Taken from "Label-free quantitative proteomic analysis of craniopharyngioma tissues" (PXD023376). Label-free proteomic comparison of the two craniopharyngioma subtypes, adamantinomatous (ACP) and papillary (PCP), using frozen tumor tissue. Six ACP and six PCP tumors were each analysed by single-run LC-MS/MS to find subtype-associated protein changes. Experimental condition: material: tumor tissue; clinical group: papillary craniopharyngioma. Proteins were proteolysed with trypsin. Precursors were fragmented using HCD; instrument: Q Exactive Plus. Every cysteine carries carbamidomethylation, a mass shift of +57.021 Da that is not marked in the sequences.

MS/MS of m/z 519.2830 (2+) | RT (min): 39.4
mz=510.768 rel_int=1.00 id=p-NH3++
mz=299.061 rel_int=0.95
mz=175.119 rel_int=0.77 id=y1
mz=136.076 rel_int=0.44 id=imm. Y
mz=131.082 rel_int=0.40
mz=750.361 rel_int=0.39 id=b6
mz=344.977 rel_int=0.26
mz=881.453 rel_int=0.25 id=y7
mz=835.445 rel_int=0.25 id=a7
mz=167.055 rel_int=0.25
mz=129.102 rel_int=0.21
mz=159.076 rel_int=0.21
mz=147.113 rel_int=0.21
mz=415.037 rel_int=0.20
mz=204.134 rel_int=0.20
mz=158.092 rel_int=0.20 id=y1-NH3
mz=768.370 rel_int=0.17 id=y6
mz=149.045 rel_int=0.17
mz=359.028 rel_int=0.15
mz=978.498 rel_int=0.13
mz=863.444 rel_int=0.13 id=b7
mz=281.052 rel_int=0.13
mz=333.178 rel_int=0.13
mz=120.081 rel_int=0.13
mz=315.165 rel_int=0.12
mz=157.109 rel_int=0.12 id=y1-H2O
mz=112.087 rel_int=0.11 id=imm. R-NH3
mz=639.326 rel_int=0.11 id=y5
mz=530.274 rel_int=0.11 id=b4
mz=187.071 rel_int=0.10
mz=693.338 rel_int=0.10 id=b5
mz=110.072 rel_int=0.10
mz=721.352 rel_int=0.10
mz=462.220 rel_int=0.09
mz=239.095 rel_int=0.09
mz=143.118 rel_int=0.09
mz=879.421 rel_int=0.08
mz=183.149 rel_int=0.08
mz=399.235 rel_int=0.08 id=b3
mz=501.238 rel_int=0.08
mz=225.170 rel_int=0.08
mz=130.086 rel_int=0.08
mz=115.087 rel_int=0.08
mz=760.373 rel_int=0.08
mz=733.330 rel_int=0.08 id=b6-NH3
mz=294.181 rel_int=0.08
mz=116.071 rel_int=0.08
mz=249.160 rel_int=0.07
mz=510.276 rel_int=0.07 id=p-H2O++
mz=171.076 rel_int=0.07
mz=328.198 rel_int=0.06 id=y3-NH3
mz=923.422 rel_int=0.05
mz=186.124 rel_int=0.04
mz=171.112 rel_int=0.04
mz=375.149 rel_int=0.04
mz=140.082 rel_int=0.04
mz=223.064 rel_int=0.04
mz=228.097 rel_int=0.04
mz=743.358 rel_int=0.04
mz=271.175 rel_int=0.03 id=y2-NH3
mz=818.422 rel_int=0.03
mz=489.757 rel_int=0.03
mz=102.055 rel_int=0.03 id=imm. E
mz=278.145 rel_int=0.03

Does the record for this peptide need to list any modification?
No, there is none to report.

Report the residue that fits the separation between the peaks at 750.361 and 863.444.
The interval measures 113.083 and matches leucine or isoleucine (L/I), residue mass 113.084.

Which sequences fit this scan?
RLEMYGIR (prob. 0.99)

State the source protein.
FERM, ARHGEF and pleckstrin domain-containing protein 1 (FARP1, Q9Y4F1), residues 221 to 228.

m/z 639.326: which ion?
The ion y5 accounts for m/z 639.326: the last 5 residues (MYGIR), charge 1+.

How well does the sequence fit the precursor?
We calculate m/z 519.2817, so the error is +2.6 ppm.

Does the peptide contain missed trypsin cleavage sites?
Yes, 1: after R1.